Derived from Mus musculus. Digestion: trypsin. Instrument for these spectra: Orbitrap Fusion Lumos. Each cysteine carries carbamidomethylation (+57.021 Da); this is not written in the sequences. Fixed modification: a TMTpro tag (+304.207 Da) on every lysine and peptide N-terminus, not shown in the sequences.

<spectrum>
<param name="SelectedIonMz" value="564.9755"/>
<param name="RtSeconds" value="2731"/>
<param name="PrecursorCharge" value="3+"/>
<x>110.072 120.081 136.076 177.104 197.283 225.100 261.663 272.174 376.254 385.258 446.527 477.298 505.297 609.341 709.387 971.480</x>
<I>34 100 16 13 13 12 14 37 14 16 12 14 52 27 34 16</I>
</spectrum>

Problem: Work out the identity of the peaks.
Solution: 272.174: y2; 385.258: y3; 261.663: y4^2; 609.341: y5; 376.254: b1; 505.297: b2; 709.387: b4; 971.480: b6; 477.298: a2; 225.100: int(SH); 110.072: imm(H); 120.081: imm(F)

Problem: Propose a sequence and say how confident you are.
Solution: AEFGFDLSHIPR, almost certain, 99%

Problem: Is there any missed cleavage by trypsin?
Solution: None present.